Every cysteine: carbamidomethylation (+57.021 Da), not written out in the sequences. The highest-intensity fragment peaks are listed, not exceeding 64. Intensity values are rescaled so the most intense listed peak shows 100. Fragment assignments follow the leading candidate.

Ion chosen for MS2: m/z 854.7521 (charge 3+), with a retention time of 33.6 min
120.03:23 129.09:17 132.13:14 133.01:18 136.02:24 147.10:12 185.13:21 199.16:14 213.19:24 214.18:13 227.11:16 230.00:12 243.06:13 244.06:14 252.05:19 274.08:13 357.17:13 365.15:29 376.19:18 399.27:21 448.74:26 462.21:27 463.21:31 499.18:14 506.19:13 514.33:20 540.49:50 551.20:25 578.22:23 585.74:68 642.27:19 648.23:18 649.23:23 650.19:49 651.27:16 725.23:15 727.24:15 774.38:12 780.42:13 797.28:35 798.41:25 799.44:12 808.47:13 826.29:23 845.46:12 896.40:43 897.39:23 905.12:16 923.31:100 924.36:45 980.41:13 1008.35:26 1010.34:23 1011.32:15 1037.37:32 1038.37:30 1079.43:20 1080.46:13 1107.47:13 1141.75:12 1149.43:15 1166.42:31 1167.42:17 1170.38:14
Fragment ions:
y8	923.31
b9 2+	585.74
b5	650.19
y8 13C	924.36
b7	896.40
b6	797.28
y9	1037.37
y10	1166.42
y4	463.21
b3	365.15
y8 2+	462.21
b7 2+	448.74
b4	551.20
b8	1010.34
y7	826.29
b7 13C	897.39
imm. F	120.03
y5	578.22
b6 2+	399.27
b2	252.05
b10 2+	642.27
y3	376.19
y10 13C	1167.42
b5 13C	651.27
y6	725.23
b8 13C	1011.32
b9	1170.38
y1	147.10
y2-H2O	230.00
Shortlist:
1. NHLWVFVNCLIENPTFDSQTK: confident
Modifications: only the fixed ones; Calculated monoisotopic mass: 2561.2373 Da; Matched intensity: 58%; Bonds covered: 18 of 20; From protein: DNA topoisomerase 2 (Top2, P15348); Protein positions: 339-359; Taxon: Drosophila melanogaster; Neutral mass: 2561.234 Da; Stretches of unproven order: N1-H2, Q19-T20

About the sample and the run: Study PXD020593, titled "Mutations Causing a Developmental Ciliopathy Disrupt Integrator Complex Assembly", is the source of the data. The study covers Drosophila melanogaster and Homo sapiens. Enzymatic digestion was performed using trypsin. Note that the instrument was Orbitrap Fusion. Fragments were measured at unit resolution, so match them within 0.5 m/z.